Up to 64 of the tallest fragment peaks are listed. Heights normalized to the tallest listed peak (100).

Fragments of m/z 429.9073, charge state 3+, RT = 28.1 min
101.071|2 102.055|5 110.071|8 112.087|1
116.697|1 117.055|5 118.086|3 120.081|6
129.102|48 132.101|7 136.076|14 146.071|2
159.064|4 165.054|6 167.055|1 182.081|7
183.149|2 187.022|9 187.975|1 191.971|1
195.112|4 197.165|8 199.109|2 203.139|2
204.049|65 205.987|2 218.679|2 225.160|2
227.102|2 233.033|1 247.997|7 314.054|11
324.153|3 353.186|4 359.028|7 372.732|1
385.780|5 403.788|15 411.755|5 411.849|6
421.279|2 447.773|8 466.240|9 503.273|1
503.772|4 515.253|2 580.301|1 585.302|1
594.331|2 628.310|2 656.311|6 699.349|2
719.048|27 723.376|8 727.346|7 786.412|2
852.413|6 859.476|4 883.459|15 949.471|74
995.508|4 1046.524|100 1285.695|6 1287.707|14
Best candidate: KLPPEEKQRY (99%)
Mods: none
Monoisotopic mass: 1286.6983 Da
Error: +1.4 ppm
Explained intensity: 43%
Protein: High mobility group protein 20A (HMG20A, Q9NP66)
Position in protein: 143-152
Species: Homo sapiens
Neutral mass: 1286.700 Da
Ions assigned:
| m/z | ion |
|---|---|
| 182.081 | y1 |
| 466.240 | y3 |
| 594.331 | y4 |
| 723.376 | y5 |
| 852.413 | y6 |
| 949.471 | y7 |
| 1046.524 | y8 |
| 580.301 | y9++ |
| 353.186 | y5-H2O++ |
| 515.253 | y8-NH3++ |
| 225.160 | b2-NH3 |
| 1287.707 | precursor |
| 324.153 | PPE internal |
| 101.071 | immonium Q |
| 102.055 | immonium E |
| 112.087 | immonium R-NH3 |
| 136.076 | immonium Y |

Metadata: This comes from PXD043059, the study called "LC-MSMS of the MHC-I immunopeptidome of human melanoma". The sample derives from Homo sapiens. The sample: extract: MHC class I immunoprecipitated peptides. The peptides went into the measurement without being digested by a protease. Instrument for these spectra: orbitrap.